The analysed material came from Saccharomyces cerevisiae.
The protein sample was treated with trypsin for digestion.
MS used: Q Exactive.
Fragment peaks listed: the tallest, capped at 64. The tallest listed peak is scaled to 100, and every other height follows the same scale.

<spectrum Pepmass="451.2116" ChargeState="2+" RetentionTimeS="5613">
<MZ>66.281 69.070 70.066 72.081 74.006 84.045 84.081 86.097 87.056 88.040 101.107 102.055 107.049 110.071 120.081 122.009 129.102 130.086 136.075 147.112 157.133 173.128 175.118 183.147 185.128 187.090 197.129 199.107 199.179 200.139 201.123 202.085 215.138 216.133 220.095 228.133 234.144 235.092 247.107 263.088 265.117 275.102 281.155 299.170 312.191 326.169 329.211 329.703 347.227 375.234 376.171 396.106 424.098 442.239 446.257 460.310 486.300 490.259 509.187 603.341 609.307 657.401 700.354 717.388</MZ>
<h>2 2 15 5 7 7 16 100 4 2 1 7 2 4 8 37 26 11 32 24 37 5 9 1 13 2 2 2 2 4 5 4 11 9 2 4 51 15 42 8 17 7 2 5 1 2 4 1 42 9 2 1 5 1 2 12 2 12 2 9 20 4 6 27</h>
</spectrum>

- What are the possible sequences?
  EYC[Methylthio]ILSK (very strong)

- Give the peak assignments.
  147.112	y1
234.144	y2
347.227	y3
460.310	y4
609.307	y5
129.102	y1-H2O
130.086	y1-NH3
216.133	y2-H2O
275.102	b2-H2O
424.098	b3-H2O
102.055	a1
265.117	a2
173.128	LS-CO internal
201.123	LS internal
235.092	C[Methylthio]I-CO internal
263.088	C[Methylthio]I internal
376.171	C[Methylthio]IL internal
84.045	Imm-E-H2O
84.081	Imm-K-NH3
86.097	Imm-L/I
101.107	Imm-K
136.075	Imm-Y

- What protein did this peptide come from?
  Glutamate synthase [NADH] (GLT1, Q12680), residues 1993 to 1999.

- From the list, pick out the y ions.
  y1, y2, y3, y4 and y5.